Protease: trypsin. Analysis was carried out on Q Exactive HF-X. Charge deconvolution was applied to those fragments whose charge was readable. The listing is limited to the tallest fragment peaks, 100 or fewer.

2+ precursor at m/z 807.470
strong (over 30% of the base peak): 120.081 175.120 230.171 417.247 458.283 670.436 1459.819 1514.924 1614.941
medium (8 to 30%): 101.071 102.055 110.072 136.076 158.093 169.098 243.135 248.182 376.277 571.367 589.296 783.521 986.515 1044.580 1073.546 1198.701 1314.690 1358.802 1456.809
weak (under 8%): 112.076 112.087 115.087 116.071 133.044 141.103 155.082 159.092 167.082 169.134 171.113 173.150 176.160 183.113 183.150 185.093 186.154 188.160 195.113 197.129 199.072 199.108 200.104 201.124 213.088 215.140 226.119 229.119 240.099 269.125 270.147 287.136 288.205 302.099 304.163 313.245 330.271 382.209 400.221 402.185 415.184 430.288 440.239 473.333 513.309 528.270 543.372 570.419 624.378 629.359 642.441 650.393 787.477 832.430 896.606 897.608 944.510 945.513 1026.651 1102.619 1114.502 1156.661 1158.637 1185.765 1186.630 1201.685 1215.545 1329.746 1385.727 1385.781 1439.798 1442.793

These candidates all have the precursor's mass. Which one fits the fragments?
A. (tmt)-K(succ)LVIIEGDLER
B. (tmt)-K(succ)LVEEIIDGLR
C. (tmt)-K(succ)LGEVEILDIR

A fits best.

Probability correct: 0.90
Peaks accounted for: 175.120 y1, 304.163 y2, 417.247 y3, 589.296 y5, 944.510 y8, 1156.661 y10, 458.283 b1, 571.367 b2, 670.436 b3, 783.521 b4, 896.606 b5, 158.093 y1-NH3, 287.136 y2-NH3, 400.221 y3-NH3, 430.288 a1, 543.372 a2, 642.441 a3, 302.099 internal EGD, 415.184 internal IEGD, 102.055 E immonium, 112.087 R-NH3 immonium, 230.171 cleaved tag